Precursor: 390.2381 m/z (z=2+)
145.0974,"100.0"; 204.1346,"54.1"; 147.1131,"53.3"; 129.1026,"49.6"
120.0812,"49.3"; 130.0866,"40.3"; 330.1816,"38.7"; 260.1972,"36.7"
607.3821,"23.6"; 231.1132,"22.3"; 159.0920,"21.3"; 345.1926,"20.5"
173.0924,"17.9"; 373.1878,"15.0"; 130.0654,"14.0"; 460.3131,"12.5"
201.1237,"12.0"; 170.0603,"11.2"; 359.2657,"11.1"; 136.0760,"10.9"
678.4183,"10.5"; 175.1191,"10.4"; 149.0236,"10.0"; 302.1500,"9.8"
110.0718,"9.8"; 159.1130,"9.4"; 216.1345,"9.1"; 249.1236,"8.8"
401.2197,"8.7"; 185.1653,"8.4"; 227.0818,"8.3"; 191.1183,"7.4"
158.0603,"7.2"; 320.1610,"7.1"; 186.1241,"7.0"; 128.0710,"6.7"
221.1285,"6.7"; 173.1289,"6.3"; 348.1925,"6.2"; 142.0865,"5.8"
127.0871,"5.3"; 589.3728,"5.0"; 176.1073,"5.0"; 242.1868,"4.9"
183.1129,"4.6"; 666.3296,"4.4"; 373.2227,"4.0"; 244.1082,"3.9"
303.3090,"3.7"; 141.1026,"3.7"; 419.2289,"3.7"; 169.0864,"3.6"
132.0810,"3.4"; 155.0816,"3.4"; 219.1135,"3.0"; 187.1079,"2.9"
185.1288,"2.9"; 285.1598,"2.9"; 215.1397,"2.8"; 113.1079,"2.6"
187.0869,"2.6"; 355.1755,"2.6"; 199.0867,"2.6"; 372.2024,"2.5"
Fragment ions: y1+ +K (147.1131), y2+ +I (260.1972), y3+ +V (359.2657), y4+ +T (460.3131), y5+ +F (607.3821), y6+ +A (678.4183), b2+ +TA (173.0924), b3+ +F (320.1610), y1-H2O+ (129.1026), y1-NH3+ (130.0866), y2-H2O+ (242.1868), y5-H2O+ (589.3728), b2-H2O+ (155.0816), b3-H2O+ (302.1500), a2+ (145.0974), int(TV-CO) (173.1289), int(TV-H2O) (183.1129), int(AF-CO) (191.1183), int(TV) (201.1237), int(AF) (219.1135), int(FT-CO) (221.1285), int(FT-H2O) (231.1132), int(FT) (249.1236), int(FTV-H2O) (330.1816), int(FTV) (348.1925), int(AFTV) (419.2289), F immonium (120.0812)
Leading candidate: TAFTVIK
How sure: almost certain, 99%
Close rivals: n/a
Precursor mass error: +3.5 ppm; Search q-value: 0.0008; From protein: Calcium-activated chloride channel regulator 1 (Clca1, Q9D7Z6); Organism: Mus musculus; Residues the ladder does not order: none

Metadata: Sample species: Mus musculus. Sample conditions: strain: C57BL/6J; material: isolated lung alveolar type 2 cells; genotype: Sftpc I73T knock-in with Emc3 deletion in AT2 cells (I73T/CreERT;Emc3 flox/flox). Proteins were proteolysed with trypsin. Peptides were fragmented with HCD and the spectra were recorded on Q Exactive HF.